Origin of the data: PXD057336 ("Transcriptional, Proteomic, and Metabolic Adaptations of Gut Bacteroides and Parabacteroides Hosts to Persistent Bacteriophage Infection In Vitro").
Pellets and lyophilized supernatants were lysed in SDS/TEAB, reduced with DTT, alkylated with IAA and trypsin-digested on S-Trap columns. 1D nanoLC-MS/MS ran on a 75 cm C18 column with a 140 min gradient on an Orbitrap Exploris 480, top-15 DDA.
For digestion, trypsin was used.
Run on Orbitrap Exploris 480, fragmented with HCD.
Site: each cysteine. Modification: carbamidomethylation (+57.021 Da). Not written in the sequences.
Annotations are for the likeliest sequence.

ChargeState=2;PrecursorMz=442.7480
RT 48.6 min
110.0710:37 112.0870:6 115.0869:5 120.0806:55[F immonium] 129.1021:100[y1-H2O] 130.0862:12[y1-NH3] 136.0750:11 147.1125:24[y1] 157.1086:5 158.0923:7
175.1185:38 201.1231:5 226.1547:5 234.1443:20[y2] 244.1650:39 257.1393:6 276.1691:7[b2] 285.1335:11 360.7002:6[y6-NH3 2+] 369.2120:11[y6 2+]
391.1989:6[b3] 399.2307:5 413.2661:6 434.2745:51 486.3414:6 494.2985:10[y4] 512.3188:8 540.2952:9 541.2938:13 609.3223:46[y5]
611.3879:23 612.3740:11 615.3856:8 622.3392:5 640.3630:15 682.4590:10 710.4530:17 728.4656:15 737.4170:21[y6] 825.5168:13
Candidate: FKDFLSK [0.85]
Explained intensity: 45%
Cleavages seen: 5 of 6
Stretches of unproven order: F4-L5